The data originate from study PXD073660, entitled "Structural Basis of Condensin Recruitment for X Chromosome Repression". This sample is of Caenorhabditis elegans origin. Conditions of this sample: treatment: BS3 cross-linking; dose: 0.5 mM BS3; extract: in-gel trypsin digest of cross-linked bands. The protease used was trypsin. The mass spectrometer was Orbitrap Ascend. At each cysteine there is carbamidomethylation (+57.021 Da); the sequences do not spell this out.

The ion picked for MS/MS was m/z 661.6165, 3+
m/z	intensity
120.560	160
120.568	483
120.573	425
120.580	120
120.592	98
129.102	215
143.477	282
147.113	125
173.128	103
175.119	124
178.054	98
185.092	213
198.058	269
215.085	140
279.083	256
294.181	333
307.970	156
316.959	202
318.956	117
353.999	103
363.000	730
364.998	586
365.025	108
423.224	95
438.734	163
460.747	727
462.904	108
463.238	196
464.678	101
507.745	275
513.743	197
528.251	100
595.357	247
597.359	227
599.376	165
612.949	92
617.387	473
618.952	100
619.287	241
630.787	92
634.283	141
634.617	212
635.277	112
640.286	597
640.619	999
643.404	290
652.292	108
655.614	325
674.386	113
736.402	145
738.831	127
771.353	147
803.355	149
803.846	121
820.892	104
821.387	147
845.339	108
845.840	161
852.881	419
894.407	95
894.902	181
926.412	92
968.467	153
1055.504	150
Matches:
  MM(+15.99)VEHM(+15.99)HSTSKNDEFK (0.80)
  M(+15.99)MVEHM(+15.99)HSTSKNDEFK (0.20)
Too few site-determining ions to place the modification firmly.
Source protein: Condensin complex subunit 1 (dpy-28, Q9U2M1)
Species: Caenorhabditis elegans
Neutral mass: 1981.828 Da
Fragment matches, assuming the first:
129.102 → y1-H2O
147.113 → y1
215.085 → b2-CH4SO
279.083 → b2
294.181 → y2
423.224 → y3
464.678 → b7++
528.251 → y9++
634.283 → y5-H2O
640.286 → parent-CH4SO+++
640.619 → parent-CH4SO+++ isotope
652.292 → y5
655.614 → parent-H2O+++
738.831 → y12++
771.353 → y13-CH4SO++
803.355 → y13++
820.892 → y14-CH4SO++
821.387 → y14-CH4SO++ isotope
845.339 → b14++
845.840 → b14++ isotope
852.881 → y14++
894.407 → y15-CH4SO++
894.902 → y15-CH4SO++ isotope
926.412 → y15++
968.467 → y8
1055.504 → y9